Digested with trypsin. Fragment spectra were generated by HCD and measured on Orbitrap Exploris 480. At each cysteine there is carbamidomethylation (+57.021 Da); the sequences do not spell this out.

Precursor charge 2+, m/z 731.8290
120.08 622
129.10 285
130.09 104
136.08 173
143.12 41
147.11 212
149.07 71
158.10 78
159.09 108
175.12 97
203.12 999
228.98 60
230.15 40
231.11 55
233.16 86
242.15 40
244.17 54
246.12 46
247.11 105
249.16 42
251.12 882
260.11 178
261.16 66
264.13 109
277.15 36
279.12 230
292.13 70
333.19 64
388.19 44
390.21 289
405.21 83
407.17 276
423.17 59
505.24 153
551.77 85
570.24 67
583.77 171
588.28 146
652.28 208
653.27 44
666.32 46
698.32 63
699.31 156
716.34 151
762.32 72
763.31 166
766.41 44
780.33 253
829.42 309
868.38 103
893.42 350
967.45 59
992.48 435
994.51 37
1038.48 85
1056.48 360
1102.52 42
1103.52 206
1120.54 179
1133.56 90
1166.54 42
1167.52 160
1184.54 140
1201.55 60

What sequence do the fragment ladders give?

The precursor, m/z 731.8290 with charge state 2+, has neutral mass 1461.643 Da.

y series, reading in from the C-terminus, initial value water plus a proton (19.018):
y1 147.11: +128.09 = K
y2 333.19: +186.08 = W
y3 390.21: +57.02 = G
y4 505.24: +115.03 = D
y5 652.28: +147.04 = M(+15.99)
y6 780.33: +128.05 = Q
y7 893.42: +113.09 = L/I
y8 1056.48: +163.06 = Y
y9 1184.54: +128.06 = Q
Gap between the last y ion and the whole peptide (MH+): 278.11 = a gap, perhaps F + M

b ladder as read from the N-terminus, with a proton (1.007) as the base:
b2 279.12: +278.11 = a gap, perhaps F + M
b3 407.17: +128.05 = Q
b4 570.24: +163.07 = Y

That gives <gap 278.11>QYLQM(ox)DGWK; these steps do not settle the rest. I and L are not distinguished.

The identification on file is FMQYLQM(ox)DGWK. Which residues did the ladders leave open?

Gap 278.11 -> FM (278.109)
Whole peptide: calculated 1461.642 Da, measured 1461.643.

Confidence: near certain
Interpreted peaks: [(120.08, "imm. F"), (129.10, "y1-H2O"), (130.09, "y1-NH3"), (136.08, "imm. Y"), (147.11, "y1"), (159.09, "imm. W"), (242.15, "internal LQ"), (249.16, "internal YL-CO"), (251.12, "a2"), (260.11, "internal MQ"), (264.13, "internal QY-CO"), (277.15, "internal YL"), (279.12, "b2"), (292.13, "internal QY"), (333.19, "y2"), (390.21, "y3"), (405.21, "internal QYL"), (407.17, "b3"), (423.17, "internal MQY"), (505.24, "y4"), (570.24, "b4"), (583.77, "y9-H2O^2+"), (588.28, "y5-CH4SO"), (652.28, "y5"), (716.34, "y6-CH4SO"), (762.32, "y6-H2O"), (763.31, "y6-NH3"), (780.33, "y6"), (829.42, "y7-CH4SO"), (893.42, "y7"), (992.48, "y8-CH4SO"), (1038.48, "y8-H2O"), (1056.48, "y8"), (1120.54, "y9-CH4SO"), (1167.52, "y9-NH3"), (1184.54, "y9")]